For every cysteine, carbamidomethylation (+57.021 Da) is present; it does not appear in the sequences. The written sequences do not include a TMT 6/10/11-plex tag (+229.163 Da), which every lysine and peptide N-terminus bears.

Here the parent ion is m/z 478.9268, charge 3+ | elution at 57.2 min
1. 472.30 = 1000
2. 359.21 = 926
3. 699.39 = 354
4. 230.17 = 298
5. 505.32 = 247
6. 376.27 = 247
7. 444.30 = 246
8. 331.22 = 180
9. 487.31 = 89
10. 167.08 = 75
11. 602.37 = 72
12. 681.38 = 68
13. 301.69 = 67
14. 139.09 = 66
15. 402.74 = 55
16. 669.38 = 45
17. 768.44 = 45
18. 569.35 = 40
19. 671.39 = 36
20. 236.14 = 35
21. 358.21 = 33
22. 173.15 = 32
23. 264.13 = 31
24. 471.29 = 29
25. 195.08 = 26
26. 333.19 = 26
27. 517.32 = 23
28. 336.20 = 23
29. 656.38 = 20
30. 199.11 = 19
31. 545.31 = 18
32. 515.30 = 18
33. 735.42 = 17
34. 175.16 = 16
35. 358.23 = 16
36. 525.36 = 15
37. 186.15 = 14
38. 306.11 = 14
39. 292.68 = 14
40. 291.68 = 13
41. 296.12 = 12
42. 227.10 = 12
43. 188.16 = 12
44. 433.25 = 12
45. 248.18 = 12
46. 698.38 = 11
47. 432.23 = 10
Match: ELPPS[Phospho]PEK (confidence 99%)
Modifications: phosphorylation on S5
Chemical formula: C56[13C]8H106N11[15N]2O21P
Monoisotopic mass: 1433.7573 Da
Matched intensity: 77%
Cleavages seen: 6 of 7
Protein match: Microtubule-associated protein 4 (MAP4, P27816)
Position in protein: 692-699
Organism: Homo sapiens
Observed mass: 1433.759 Da
Peaks accounted for: internal PE-CO at 199.11, internal PE at 227.10, intact tag at 230.17, y3-H2O^2+ at 292.68, y3^2+ at 301.69, a1 at 331.22, y4-H3PO4^2+ at 336.20, b1 at 359.21, y1 at 376.27, y6-H3PO4^2+ at 433.25, a2 at 444.30, b2 at 472.30, y2-H2O at 487.31, y2 at 505.32, b3 at 569.35, y3 at 602.37, y4-H3PO4 at 671.39, b5-H3PO4 at 735.42, y5-H3PO4 at 768.44

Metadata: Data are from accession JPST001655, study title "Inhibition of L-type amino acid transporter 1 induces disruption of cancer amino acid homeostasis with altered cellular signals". The sample was prepared from Homo sapiens. Recorded for this sample: material: biliary tract cancer cells; strain: KKU-100; time: 15 min; extract: Fe(III)-IMAC phosphopeptide enrichment. Protease: trypsin. Measurements were performed with Q Exactive as the instrument.